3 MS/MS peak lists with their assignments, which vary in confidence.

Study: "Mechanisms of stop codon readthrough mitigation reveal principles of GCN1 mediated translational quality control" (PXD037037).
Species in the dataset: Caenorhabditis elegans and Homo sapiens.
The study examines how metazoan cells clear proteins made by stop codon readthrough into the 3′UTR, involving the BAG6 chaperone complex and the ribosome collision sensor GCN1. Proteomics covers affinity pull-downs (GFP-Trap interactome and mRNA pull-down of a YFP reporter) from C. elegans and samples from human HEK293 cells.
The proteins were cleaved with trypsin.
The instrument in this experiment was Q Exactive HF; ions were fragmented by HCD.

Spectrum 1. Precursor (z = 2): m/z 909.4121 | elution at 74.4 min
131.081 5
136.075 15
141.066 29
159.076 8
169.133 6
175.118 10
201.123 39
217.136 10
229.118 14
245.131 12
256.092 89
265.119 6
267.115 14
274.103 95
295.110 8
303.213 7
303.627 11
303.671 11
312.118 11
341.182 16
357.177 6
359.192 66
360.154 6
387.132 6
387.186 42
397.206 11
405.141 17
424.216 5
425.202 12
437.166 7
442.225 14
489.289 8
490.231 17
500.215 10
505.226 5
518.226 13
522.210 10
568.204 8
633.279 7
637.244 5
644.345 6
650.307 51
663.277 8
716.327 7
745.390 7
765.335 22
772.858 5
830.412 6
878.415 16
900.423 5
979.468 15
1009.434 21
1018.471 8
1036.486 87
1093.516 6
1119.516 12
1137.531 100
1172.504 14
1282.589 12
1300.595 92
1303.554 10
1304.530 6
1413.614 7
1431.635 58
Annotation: nothing assigned
What it could be: not identified

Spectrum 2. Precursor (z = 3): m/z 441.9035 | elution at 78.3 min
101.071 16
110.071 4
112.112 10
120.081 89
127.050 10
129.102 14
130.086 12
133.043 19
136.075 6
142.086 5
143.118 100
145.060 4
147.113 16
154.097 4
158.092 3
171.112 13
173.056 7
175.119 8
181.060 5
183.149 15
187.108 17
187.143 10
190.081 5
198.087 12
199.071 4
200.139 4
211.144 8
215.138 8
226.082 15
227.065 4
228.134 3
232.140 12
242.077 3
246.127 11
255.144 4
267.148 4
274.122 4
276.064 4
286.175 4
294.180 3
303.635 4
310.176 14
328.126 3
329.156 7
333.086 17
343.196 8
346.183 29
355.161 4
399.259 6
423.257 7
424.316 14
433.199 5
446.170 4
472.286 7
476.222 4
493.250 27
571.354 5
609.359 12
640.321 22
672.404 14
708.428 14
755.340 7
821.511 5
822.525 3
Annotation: 129.102 = y1-H2O; 130.086 = y1-NH3; 133.043 = C(cam) immonium; 136.075 = Y immonium; 143.118 = a2; 147.113 = y1; 171.112 = b2; 200.139 = a3; 228.134 = b3; 310.176 = y2; 333.086 = internal GDC[Carbamidomethyl]; 399.259 = internal LVK[Carboxymethyl]; 423.257 = y3; 446.170 = internal LGDC[Carbamidomethyl]; 609.359 = y4; 708.428 = y5; 821.511 = y6
What it could be:
- GLGDC[Carbamidomethyl]LVK[Carboxymethyl]IYK: 75%

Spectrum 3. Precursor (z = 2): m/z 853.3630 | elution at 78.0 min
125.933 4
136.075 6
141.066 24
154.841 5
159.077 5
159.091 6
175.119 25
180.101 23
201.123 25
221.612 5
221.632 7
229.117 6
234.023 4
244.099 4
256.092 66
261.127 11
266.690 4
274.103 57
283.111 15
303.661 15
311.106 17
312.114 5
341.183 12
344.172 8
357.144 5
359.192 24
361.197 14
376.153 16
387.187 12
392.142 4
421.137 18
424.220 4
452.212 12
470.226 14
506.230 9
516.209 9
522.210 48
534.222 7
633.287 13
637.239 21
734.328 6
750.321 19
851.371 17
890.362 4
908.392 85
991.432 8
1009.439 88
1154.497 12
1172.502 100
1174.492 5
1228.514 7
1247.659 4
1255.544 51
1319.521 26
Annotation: nothing assigned
What it could be: no confident match